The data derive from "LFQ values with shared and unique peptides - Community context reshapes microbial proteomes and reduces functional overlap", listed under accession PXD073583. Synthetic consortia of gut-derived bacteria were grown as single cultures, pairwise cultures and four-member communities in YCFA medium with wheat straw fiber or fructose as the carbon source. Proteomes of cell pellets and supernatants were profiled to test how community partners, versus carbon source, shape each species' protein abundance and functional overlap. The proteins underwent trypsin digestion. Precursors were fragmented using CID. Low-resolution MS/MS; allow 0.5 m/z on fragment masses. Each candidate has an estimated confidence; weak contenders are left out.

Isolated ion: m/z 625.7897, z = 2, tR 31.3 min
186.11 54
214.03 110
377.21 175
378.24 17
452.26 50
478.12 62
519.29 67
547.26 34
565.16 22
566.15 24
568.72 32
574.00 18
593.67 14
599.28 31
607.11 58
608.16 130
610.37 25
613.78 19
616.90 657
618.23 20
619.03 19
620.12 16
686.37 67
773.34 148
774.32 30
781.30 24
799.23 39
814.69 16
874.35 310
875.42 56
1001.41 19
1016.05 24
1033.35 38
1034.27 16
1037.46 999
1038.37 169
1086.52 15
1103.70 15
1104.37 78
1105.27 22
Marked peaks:
| m/z | ion |
|---|---|
| 1037.46 | y9 |
| 616.90 | p-H2O++ |
| 874.35 | y8 |
| 377.21 | b3 |
| 1038.37 | y9 iso1 |
| 773.34 | y7 |
| 214.03 | b2 |
| 1104.37 | b10 |
| 519.29 | y9++ |
| 686.37 | y6 |
| 478.12 | b4 |
| 875.42 | y8 iso1 |
| 186.11 | a2 |
| 452.26 | y4 |
| 799.23 | b7 |
| 1033.35 | b9 |
| 547.26 | b5-H2O |
| 568.72 | y10++ |
| 599.28 | y5 |
| 774.32 | y7 iso1 |
| 781.30 | b7-H2O |
| 1105.27 | b10 iso1 |
| 565.16 | b5 |
| 378.24 | b3 iso1 |
| 1034.27 | b9 iso1 |
Matches:
- NVYTSSM[+15.9949]SFAK (firm, 99%)
Elemental formula: C54H83N13O19S
Calculated mass: 1249.5649 Da
Cleavages seen: 9 of 10
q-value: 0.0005
From protein: Ig-like domain (Group 3) (SAMN02745229_03264, A0A1M6C3D4)
Location: 996-1006
Taxon: Butyrivibrio fibrisolvens
Precursor neutral mass: 1249.565 Da